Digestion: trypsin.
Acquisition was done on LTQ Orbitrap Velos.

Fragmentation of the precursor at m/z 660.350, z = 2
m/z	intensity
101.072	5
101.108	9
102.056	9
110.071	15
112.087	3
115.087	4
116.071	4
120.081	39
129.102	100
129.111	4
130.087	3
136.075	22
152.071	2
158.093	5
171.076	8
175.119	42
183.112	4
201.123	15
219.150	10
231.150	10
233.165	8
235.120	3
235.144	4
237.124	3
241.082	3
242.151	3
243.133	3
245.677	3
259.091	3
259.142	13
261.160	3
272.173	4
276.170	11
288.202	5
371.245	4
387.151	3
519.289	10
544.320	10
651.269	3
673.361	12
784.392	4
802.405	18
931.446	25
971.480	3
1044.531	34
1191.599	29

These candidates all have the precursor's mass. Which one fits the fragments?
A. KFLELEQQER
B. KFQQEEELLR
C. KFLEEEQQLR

Pick C, KFLEEEQQLR. Match counts for b and y ions: 6 for A, 5 for B and 9 for C.

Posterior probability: 0.99
Marked peaks: y1 (175.12), y2 (288.20), y4 (544.32), y5 (673.36), y6 (802.41), y7 (931.45), y8 (1044.53), y9 (1191.60), b2 (276.17), y1-NH3 (158.09), y6-H2O (784.39), b2-NH3 (259.14), b3-H2O (371.25), a1 (101.11), int FL-CO (233.17), int EE-H2O (241.08), int QL (242.15), int LE (243.13), int EE (259.09), int FL (261.16), int EEQ (387.15), Q immonium (101.07), E immonium (102.06), R-NH3 immonium (112.09), F immonium (120.08)